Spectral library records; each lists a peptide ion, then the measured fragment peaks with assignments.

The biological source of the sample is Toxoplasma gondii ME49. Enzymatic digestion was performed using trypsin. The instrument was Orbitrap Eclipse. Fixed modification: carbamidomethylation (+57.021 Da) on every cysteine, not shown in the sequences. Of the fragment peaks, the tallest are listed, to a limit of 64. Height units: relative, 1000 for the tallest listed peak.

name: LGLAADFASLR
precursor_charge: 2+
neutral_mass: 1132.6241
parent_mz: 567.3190
peaks:
  86.096: 558  # L/I immonium
  102.054: 49
  110.071: 62
  120.080: 824  # F immonium
  129.102: 59
  136.075: 73
  141.066: 138
  143.118: 82  # a2
  157.133: 56
  159.076: 246
  159.091: 62
  171.113: 131  # b2
  175.119: 269  # y1
  176.106: 58
  185.128: 54
  187.071: 252
  197.128: 43
  199.181: 67
  201.123: 52
  221.128: 222
  227.175: 99
  231.115: 47
  242.150: 101  # int(GLA)
  249.124: 107
  271.176: 47  # y2-NH3
  284.126: 60
  284.197: 184  # b3
  288.203: 147  # y2
  313.189: 55  # int(GLAA)
  334.139: 76  # int(ADF)
  364.154: 51
  375.137: 45
  375.239: 55  # y3
  401.288: 230
  446.274: 74  # y4
  465.775: 94
  514.372: 187
  558.807: 101  # precursor-NH3++
  585.411: 598
  587.294: 52
  593.343: 214  # y5
  594.346: 235
  661.406: 98
  682.403: 64
  685.398: 55
  685.897: 57
  700.437: 980
  700.563: 65
  708.369: 233  # y6
  709.372: 356
  760.473: 79
  779.406: 256  # y7
  780.411: 626
  801.485: 1000
  803.428: 53
  811.461: 55
  832.424: 62  # y8-H2O
  850.444: 360  # y8
  851.448: 846
  916.519: 59
  930.540: 102
  948.553: 653
  964.533: 107
  1021.551: 362
Confidence: confident, 99%

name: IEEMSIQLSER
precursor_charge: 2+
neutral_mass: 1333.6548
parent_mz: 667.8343
peaks:
  102.055: 69  # E immonium
  110.071: 67
  120.081: 104
  129.102: 108
  136.075: 82
  175.119: 190  # y1
  180.103: 73
  181.059: 41
  185.128: 49
  197.129: 41
  199.072: 54
  199.109: 47
  201.123: 149
  213.088: 43
  215.139: 421  # a2
  217.136: 41
  229.119: 81
  241.082: 41
  242.152: 64
  243.134: 427  # b2
  244.092: 49
  244.165: 51
  259.093: 69
  372.179: 247  # b3
  374.173: 46
  391.194: 130  # y3
  428.248: 63
  490.274: 65
  504.279: 136  # y4
  553.215: 65
  615.310: 49  # y5-NH3
  616.310: 49
  632.340: 249  # y5
  664.374: 118
  745.421: 120  # y6
  746.423: 138
  772.404: 48
  779.406: 201
  788.938: 106
  789.429: 73
  790.391: 50
  820.931: 130
  832.454: 308  # y7
  833.457: 530
  843.443: 158
  847.919: 50
  862.451: 57
  882.377: 65
  890.441: 56
  907.463: 94
  953.403: 74
  963.493: 198  # y8
  964.499: 459
  980.464: 96
  994.502: 178
  1020.499: 47
  1075.540: 140
  1089.548: 66
  1092.536: 210  # y9
  1093.540: 1000
  1107.566: 58
  1167.532: 50
  1204.588: 56
  1222.585: 319
Confidence: confident, 99%

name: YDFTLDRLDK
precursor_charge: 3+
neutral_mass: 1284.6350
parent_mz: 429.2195
peaks:
  91.054: 66
  119.049: 86
  120.081: 331  # F immonium
  129.102: 51  # y1-H2O
  130.086: 67  # y1-NH3
  136.075: 1000  # Y immonium
  147.044: 64
  147.113: 62  # y1
  175.087: 48
  175.119: 34
  176.107: 80
  187.144: 82  # int(TL-CO)
  207.113: 38
  215.139: 37  # int(TL)
  217.098: 25
  221.129: 83  # int(FT-CO)
  231.113: 26  # int(FT-H2O)
  233.092: 130
  235.108: 395  # int(DF-CO)
  249.123: 33  # int(FT)
  251.103: 107  # a2
  255.109: 18
  262.143: 43  # y2
  263.103: 82  # int(DF)
  279.098: 54  # b2
  296.088: 31
  318.146: 21
  324.083: 22
  346.140: 34  # int(DFT-H2O)
  364.151: 24  # int(DFT)
  375.233: 45
  380.223: 61  # y6++
  385.219: 41  # int(LDR)
  403.231: 25
  421.741: 31  # y7-H2O++
  486.266: 23  # int(TLDR)
  488.320: 28
  495.277: 19  # y8-H2O++
  500.250: 38  # int(DRLD)
  504.281: 68  # y8++
  518.258: 48
  531.326: 74  # y4
  552.789: 30  # y9-H2O++
  561.794: 47  # y9++
  613.332: 67
  615.384: 33
  628.341: 37  # y5-H2O
  629.327: 34  # y5-NH3
  631.343: 81
  633.336: 20
  646.352: 210  # y5
  714.379: 110
  732.390: 99
  741.423: 40  # y6-H2O
  742.406: 37  # y6-NH3
  744.428: 40
  748.362: 17
  759.437: 351  # y6
  842.473: 49  # y7-H2O
  843.457: 37  # y7-NH3
  860.484: 382  # y7
  861.457: 70
  870.469: 26
  976.472: 49
Confidence: confident, 99%

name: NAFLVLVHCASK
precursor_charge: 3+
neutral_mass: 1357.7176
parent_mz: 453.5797
peaks:
  102.055: 54
  110.071: 150  # H immonium
  113.071: 64
  120.080: 1000  # F immonium
  129.102: 181  # y1-H2O
  130.086: 102  # y1-NH3
  136.075: 895
  136.087: 61
  141.065: 112
  143.082: 54
  147.113: 175  # y1
  155.081: 47
  158.092: 227  # a2
  173.092: 86
  175.119: 67
  183.149: 83
  185.165: 217
  186.088: 102  # b2
  191.118: 77
  197.129: 49
  201.087: 79
  211.144: 138
  213.159: 128
  219.112: 60
  229.097: 73
  233.165: 220
  234.144: 124  # y2
  242.150: 232
  249.124: 317
  260.197: 97
  261.159: 130
  262.139: 62
  271.108: 60
  272.162: 50
  283.144: 97
  296.178: 55
  296.681: 152
  298.099: 48
  301.640: 103  # y5++
  306.146: 54
  341.218: 310
  353.217: 89
  371.232: 75
  381.215: 91
  382.217: 101
  407.715: 77  # y7++
  435.335: 79
  457.253: 125  # y8++
  460.313: 59
  465.212: 175  # y4
  482.262: 50
  495.303: 86
  551.355: 81
  591.350: 171
  592.354: 317
  602.272: 338  # y5
  630.420: 354
  664.444: 77
  701.340: 231  # y6
  720.384: 75
  741.448: 49
  759.463: 145
  814.427: 252  # y7
  913.493: 157  # y8
Confidence: confident, 99%

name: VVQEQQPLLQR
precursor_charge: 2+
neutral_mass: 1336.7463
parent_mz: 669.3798
peaks:
  94.139: 21
  101.071: 122  # Q immonium
  104.052: 42
  110.072: 31
  129.065: 32
  129.102: 53
  130.085: 38
  157.098: 47
  171.149: 318  # a2
  175.119: 174  # y1
  199.144: 145  # b2
  204.132: 43
  228.134: 83  # int(VQ)
  230.115: 46  # int(QE-CO)
  239.697: 37
  240.099: 115  # int(QE-H2O)
  241.082: 67
  257.125: 48  # int(QQ)
  258.109: 135  # int(QE)
  303.178: 141  # y2
  313.707: 52  # y5++
  318.112: 60
  327.203: 139  # b3
  357.176: 41  # int(VQE)
  368.158: 91  # int(QEQ-H2O)
  369.143: 98
  385.177: 55
  386.165: 78  # int(QEQ)
  416.263: 135  # y3
  485.233: 43  # int(VQEQ)
  552.795: 88
  561.308: 352  # y9-H2O++
  626.400: 1000  # y5
  630.224: 48
  675.401: 63
  717.366: 42
  728.401: 56
  737.435: 88  # y6-NH3
  754.459: 360  # y6
  857.451: 127
  865.494: 51  # y7-NH3
  882.518: 413  # y7
  927.507: 51
  994.520: 55
  1011.560: 639  # y8
  1020.496: 47
  1122.591: 199  # y9-NH3
  1139.616: 480  # y9
Confidence: confident, 99%